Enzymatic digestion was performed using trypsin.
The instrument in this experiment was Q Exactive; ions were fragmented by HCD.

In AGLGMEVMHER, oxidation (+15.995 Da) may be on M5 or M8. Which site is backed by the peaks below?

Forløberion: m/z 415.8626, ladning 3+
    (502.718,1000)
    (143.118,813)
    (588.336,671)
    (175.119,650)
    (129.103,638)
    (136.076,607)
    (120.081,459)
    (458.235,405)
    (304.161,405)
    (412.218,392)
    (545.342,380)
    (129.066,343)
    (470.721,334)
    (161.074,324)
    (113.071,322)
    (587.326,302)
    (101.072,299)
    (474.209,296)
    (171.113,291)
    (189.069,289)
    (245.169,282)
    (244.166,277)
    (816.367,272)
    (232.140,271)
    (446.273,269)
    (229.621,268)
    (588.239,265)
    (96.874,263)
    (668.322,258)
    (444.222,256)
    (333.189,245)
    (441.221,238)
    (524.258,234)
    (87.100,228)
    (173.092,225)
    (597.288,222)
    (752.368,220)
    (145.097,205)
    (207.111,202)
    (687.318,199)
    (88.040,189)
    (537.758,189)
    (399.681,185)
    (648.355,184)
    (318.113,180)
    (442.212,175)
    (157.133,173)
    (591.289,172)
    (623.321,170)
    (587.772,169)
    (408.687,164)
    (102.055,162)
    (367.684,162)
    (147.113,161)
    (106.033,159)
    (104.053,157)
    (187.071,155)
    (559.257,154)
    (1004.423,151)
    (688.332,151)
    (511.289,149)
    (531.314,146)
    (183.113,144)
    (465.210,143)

M8 is the modified position, so the peptide reads AGLGMEVM(ox)HER. With the modification on M8 there is a fit to y6(2+) at 408.687, y5 at 687.318 and y6 at 816.367; with it on M5 there is not.

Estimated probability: 0.99
Explained peaks:
  175.119 y1 +R
  304.161 y2 +E
  441.221 y3 +H
  687.318 y5 +VM(ox)
  816.367 y6 +E
  408.687 y6(2+)
  474.209 y7(2+) +M
  1004.423 y8 +G
  502.718 y8(2+)
  587.772 y10(2+) +GL
  129.066 b2 +AG
  559.257 b6
  524.258 y4-64
  623.321 y5-64
  752.368 y6-64
  399.681 y6-18(2+)
  470.721 y8-64(2+)
  101.072 a2
  318.113 internal GME
  102.055 Imm-E
  104.053 Imm-M